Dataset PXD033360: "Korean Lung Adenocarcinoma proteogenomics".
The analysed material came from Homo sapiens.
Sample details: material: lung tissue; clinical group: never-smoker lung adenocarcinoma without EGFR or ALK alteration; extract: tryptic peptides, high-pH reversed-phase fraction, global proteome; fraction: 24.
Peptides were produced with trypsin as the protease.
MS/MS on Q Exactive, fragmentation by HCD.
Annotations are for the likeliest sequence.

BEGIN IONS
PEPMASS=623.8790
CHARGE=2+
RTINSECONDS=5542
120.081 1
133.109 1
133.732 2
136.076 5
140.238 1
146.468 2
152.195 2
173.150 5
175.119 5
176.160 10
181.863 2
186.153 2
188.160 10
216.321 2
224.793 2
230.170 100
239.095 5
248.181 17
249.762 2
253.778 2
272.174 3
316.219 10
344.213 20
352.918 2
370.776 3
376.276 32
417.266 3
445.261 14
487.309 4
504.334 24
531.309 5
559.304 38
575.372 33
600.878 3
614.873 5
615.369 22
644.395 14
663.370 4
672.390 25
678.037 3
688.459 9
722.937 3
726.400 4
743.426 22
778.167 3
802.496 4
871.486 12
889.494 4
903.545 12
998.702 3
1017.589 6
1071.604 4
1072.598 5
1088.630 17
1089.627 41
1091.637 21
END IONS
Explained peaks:
tag ion 230.170
a1 316.219
b1 344.213
y1 376.276
a2 417.266
b2 445.261
y2-NH3 487.309
y2 504.334
a3 531.309
b3 559.304
y3 575.372
prec-H2O 2+ 614.873
prec-NH3 2+ 615.369
a4 644.395
b4 672.390
y4 688.459
b5-NH3 726.400
b5 743.426
y5 802.496
b6 871.486
y6 903.545
Putative IDs:
- (+229.16)-NTNIAQK(+229.16) | 99%
Modified residues: a TMT 6/10/11-plex tag on the N-terminus and a TMT 6/10/11-plex tag on K7
Formula: C48[13C]8H97N13[15N]2O16
Calculated monoisotopic mass: 1245.7447 Da
Explained intensity: 67%
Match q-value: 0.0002
Protein match: Desmoplakin (DSP, P15924)
Taxon: Homo sapiens
Order taken from the database: none